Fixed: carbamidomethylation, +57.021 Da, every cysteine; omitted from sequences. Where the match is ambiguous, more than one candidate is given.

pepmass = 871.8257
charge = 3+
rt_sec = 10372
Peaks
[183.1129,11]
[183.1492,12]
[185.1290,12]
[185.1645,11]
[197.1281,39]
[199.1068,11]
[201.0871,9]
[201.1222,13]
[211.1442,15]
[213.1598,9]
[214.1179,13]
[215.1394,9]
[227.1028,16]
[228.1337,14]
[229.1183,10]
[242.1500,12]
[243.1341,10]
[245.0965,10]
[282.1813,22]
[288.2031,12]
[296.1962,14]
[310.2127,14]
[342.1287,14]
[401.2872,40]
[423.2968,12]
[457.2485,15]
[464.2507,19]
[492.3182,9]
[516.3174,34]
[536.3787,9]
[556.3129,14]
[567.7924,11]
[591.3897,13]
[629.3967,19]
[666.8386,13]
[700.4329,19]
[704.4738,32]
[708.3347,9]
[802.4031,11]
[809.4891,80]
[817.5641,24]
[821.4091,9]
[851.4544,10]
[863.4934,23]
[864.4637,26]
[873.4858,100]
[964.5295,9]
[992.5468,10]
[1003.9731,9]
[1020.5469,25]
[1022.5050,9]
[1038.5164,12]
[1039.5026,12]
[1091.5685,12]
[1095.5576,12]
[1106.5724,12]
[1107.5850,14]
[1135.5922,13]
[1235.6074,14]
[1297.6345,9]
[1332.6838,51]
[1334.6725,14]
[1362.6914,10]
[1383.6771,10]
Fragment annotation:
mz,ion
183.1492,a2+
211.1442,b2+
282.1813,b3+
288.2031,y2+
310.2127,internal LPV
342.1287,internal PED
401.2872,y3+
423.2968,internal LPVL
492.3182,b5+
516.3174,y4+
536.3787,internal PVLIL
591.3897,b6+
629.3967,y5+
666.8386,y11++
700.4329,y6+
704.4738,b7+
817.5641,b8+
863.4934,y7+
1106.5724,y9+
1107.5850,y9+ isotope
1235.6074,y10+
1332.6838,y11+
Best hit: LPALPVLILSTYPEDQYAIN(+0.98)LIR, probability 99%
Mods: deamidation on N20
Formula: C123H197N27O35
Calculated monoisotopic mass: 2612.4465 Da
Error: +3.3 ppm
Matched intensity: 38%
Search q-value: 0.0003
Species: Cupriavidus metallidurans
Neutral mass: 2612.455 Da
Stretches of unproven order: L1-P2, L4-P5, L9-Y12, D15-Q16, I22-R23

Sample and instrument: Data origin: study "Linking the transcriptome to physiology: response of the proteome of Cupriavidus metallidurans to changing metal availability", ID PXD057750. This one is from Cupriavidus metallidurans CH34. Conditions of this sample: medium: Tris-buffered mineral salt medium with sodium gluconate. The proteins were cleaved with trypsin. These are HCD spectra acquired on Orbitrap Exploris 480.